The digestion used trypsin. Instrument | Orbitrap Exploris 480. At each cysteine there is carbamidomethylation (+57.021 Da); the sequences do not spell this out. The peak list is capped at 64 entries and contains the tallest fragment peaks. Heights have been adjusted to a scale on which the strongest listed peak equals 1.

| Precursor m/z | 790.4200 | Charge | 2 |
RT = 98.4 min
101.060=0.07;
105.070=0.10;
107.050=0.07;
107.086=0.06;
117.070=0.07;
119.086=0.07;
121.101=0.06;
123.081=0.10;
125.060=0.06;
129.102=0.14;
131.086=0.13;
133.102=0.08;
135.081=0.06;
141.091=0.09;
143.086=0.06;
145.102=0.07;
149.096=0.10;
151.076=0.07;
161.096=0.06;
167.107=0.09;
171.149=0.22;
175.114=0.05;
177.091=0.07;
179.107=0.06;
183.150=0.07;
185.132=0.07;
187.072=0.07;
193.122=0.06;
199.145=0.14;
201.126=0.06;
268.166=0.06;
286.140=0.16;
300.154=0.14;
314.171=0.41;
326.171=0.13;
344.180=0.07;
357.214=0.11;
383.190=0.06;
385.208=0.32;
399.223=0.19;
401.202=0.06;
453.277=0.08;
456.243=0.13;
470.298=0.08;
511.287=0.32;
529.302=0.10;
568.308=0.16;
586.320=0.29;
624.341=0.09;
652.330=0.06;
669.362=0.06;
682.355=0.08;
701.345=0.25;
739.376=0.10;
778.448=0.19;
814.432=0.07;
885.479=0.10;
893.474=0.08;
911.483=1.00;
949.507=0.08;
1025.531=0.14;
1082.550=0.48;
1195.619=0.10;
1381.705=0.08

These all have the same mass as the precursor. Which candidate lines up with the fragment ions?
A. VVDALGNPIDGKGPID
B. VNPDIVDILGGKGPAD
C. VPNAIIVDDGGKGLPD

A fits best. The b and y ions that match come to 16 for A, 0 for B and 4 for C.

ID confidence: 99%
What each peak is:
| m/z | ion |
|---|---|
| 171.149 | a2 |
| 187.072 | DA internal |
| 199.145 | b2 |
| 268.166 | GPI internal |
| 286.140 | VDA internal |
| 300.154 | DAL internal |
| 314.171 | b3 |
| 326.171 | y3-18 |
| 344.180 | y3 |
| 357.214 | a4 |
| 383.190 | y4-18 |
| 385.208 | b4 |
| 399.223 | VDAL internal |
| 401.202 | y4 |
| 456.243 | y9^2 |
| 511.287 | y5-18 |
| 529.302 | y5 |
| 568.308 | y6-18 |
| 586.320 | y6 |
| 652.330 | b7-17 |
| 669.362 | b7 |
| 682.355 | y14-18^2 |
| 701.345 | y7 |
| 814.432 | y8 |
| 893.474 | y9-18 |
| 911.483 | y9 |
| 1025.531 | y10 |
| 1082.550 | y11 |
| 1195.619 | y12 |
| 1381.705 | y14 |